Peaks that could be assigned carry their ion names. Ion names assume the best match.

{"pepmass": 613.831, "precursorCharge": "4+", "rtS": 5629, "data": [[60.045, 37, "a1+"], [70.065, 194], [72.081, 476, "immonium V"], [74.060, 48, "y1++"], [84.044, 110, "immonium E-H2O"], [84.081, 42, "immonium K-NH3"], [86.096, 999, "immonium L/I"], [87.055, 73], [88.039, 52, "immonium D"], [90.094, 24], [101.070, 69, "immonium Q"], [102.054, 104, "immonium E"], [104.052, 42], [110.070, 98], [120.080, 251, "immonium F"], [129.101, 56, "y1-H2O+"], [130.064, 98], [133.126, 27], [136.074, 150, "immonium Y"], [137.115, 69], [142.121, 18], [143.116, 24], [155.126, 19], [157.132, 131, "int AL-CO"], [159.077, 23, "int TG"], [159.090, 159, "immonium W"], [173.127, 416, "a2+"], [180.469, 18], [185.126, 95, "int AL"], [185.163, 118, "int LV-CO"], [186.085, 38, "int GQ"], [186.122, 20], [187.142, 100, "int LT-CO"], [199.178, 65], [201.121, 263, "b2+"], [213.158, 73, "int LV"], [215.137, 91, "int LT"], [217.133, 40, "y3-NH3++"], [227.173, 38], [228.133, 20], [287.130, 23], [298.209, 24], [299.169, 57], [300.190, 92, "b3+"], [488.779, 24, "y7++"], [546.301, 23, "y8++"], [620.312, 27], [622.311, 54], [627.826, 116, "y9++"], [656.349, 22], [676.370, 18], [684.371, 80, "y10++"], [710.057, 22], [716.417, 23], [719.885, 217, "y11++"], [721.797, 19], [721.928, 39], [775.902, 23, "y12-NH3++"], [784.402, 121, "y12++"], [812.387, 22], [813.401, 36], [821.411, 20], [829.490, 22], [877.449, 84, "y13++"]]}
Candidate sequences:
1. SLVLTGQWEALYDEIRQFRK - 99%
Modified residues: none
Bond coverage: 10 of 19
Protein match: Deoxyribose-phosphate aldolase (DERA, Q9Y315)
Residues: 161-180
Organism: Homo sapiens
Stretches of unproven order: S1-L2, L4-Q7, E14-R19

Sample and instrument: The analysed material came from Homo sapiens. Conditions of this sample: strain: U2OS; material: cells; method: SILAC labelling, Q Exactive. Digested with trypsin. Fragment ions were generated by HCD.